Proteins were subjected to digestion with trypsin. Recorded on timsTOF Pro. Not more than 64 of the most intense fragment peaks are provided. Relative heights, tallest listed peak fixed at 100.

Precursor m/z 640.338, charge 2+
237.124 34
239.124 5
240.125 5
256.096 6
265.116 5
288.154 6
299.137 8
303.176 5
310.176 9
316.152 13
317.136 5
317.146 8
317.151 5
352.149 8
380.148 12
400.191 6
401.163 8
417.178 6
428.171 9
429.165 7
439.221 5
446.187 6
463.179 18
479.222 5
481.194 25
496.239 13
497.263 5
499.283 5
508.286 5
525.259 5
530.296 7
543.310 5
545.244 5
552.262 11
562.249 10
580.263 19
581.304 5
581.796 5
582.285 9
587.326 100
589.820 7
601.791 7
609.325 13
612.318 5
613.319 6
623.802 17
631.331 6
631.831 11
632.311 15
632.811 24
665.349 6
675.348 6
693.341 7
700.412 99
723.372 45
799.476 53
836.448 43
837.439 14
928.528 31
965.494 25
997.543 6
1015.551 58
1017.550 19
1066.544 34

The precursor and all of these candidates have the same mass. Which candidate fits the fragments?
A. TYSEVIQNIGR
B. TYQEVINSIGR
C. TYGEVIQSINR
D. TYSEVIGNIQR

TYSEVIGNIQR, option D. The matched b and y ions number 12 for A, 4 for B, 4 for C and 14 for D.

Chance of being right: 0.99
Identified fragments: y5 = 587.326; y6 = 700.412; y9 = 1015.551; y7 = 799.476; a2 = 237.124; y8 = 928.528; b4 = 481.194; b5 = 580.263; b4-H2O = 463.179; int. SEV = 316.152; int. YSE = 380.148; a5 = 552.262; precursor-NH3++ = 631.831; b5-H2O = 562.249; b3 = 352.149; y4 = 530.296; y10++ = 589.820; b6 = 693.341; precursor-H2O++ = 631.331; a6 = 665.349; y9-H2O = 997.543; b6-H2O = 675.348; y2 = 303.176; y9-H2O++ = 499.283; y9++ = 508.286; b2 = 265.116; y10-NH3++ = 581.304